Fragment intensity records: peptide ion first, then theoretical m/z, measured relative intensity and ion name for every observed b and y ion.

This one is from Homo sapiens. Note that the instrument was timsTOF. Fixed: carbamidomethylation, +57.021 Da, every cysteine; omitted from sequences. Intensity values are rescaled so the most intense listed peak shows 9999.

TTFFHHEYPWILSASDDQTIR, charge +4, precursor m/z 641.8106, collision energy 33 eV
-----
(389.251, 2839) "y3"
(450.704, 2519) "b7^2+"
(517.309, 4057) "y4"
(532.235, 2732) "b8^2+"
(580.762, 2998) "b9^2+"
(632.336, 3659) "y5"
(634.298, 690) "b5"
(673.801, 9999) "b10^2+"
(730.343, 4270) "b11^2+"
(747.363, 5331) "y6"
(751.386, 239) "y13^2+"
(771.357, 690) "b6"
(786.885, 2944) "b12^2+"
(834.395, 6791) "y7"
(900.400, 265) "b7"
(905.432, 3423) "y8"
(966.949, 1990) "b16^2+"
(992.464, 3025) "y9"
(1063.463, 1459) "b8"
(1105.548, 2387) "y10"
(1218.632, 769) "y11"
(1346.595, 875) "b10"
(1459.679, 1538) "b11"
-----

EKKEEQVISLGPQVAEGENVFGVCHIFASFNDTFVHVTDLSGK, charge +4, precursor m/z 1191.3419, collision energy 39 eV
-----
(386.240, 5126) "b3"
(404.250, 6640) "y4"
(644.325, 2353) "b5"
(669.867, 7983) "b12^2+"
(783.430, 5126) "b14^2+"
(1083.058, 7729) "b20^2+"
(1184.652, 6640) "b10"
(1197.581, 9999) "y21^2+"
-----

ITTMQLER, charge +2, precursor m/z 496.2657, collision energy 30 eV
-----
(304.162, 5082) "y2"
(417.246, 3457) "y3"
(545.304, 3864) "y4"
(575.286, 2135) "b5"
(676.345, 2780) "y5"
(688.370, 1966) "b6"
(777.392, 9999) "y6"
(878.440, 2474) "y7"
-----

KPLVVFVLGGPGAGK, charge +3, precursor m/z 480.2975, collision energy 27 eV
-----
(328.690, 6479) "y8^2+"
(332.193, 5351) "y4"
(429.246, 7040) "y5"
(438.307, 8378) "b4"
(486.267, 6337) "y6"
(537.376, 4013) "b5"
(543.289, 5634) "y7"
(655.895, 845) "y14^2+"
(656.373, 6054) "y8"
(684.444, 8944) "b6"
(755.441, 3591) "y9"
(783.513, 9999) "b7"
(896.597, 3520) "b8"
-----

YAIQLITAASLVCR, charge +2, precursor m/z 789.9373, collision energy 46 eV
-----
(235.108, 2204) "b2"
(335.150, 2268) "y2"
(348.192, 2844) "b3"
(434.218, 3195) "y3"
(476.250, 8817) "b4"
(547.302, 287) "y4"
(589.334, 4089) "b5"
(634.334, 3066) "y5"
(705.371, 3195) "y6"
(776.408, 2013) "y7"
(877.456, 9999) "y8"
(990.540, 3164) "y9"
(1103.624, 2780) "y10"
(1231.683, 1373) "y11"
-----

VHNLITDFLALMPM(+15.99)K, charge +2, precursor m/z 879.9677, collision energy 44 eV
-----
(391.201, 8676) "y3"
(522.241, 7646) "y4"
(678.393, 9115) "b6"
(940.489, 9999) "b8"
(1182.590, 1617) "y10"
(1408.758, 4558) "y12"
-----

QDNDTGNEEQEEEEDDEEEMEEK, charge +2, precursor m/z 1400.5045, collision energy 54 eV
-----
(405.198, 9999) "y3"
(574.210, 5580) "b5"
(631.232, 6513) "b6"
(665.281, 7904) "y5"
(745.275, 5580) "b7"
(794.324, 6044) "y6"
(874.317, 8603) "b8"
(923.366, 7323) "y7"
(1038.393, 3952) "y8"
-----

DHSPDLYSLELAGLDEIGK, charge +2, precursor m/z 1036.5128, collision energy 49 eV
-----
(253.093, 4099) "b2"
(340.125, 5497) "b3"
(552.205, 6899) "b5"
(561.288, 9999) "y5"
(665.289, 6699) "b6"
(674.372, 8900) "y6"
(731.393, 8500) "y7"
(802.430, 3899) "y8"
(828.352, 3798) "b7"
(915.515, 5200) "y9"
(1028.468, 3798) "b9"
(1044.557, 5497) "y10"
(1270.595, 2400) "b11"
-----